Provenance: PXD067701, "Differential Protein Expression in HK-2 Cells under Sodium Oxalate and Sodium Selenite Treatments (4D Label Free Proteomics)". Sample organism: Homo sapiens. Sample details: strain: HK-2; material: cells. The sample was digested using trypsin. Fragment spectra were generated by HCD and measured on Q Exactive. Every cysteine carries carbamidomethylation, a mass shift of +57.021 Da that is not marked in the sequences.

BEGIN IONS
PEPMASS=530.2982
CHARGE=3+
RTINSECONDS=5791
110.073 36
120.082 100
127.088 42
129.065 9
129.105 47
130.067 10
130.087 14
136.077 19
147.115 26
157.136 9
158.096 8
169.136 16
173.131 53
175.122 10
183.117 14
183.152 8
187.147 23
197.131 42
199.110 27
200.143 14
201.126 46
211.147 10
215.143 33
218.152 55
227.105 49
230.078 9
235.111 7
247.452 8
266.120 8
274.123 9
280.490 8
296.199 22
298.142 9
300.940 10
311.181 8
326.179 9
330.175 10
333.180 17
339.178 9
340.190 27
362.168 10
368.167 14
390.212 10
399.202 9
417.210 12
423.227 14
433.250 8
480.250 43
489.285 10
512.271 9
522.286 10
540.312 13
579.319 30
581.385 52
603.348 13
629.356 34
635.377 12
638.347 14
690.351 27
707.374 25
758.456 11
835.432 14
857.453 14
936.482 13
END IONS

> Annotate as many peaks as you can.
ion	m/z
y1 +K	147.115
y2 +A	218.152
y3 +D	333.180
y4 +F	480.250
y5 +V	579.319
y6 +Q	707.374
y7 +Q	835.432
y8 +T	936.482
y11++ +PEL	638.347
b2 +LT	215.143
b5 +VPE	540.312
y1-H2O	129.105
y1-NH3	130.087
y2-H2O	200.143
y2-NH3	201.126
y6-NH3	690.351
b2-H2O	197.131
b3-H2O	296.199
b5-H2O	522.286
b6-H2O	635.377
a2	187.147
PE-CO internal	199.110
PE internal	227.105
PEL internal	340.190
imm. F	120.082

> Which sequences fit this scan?
LTVPELTQQVFDAK
Est. probability: 0.99
Could also be: none found

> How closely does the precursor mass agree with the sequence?
The theoretical m/z is 530.2909, which gives an error of +13.8 ppm.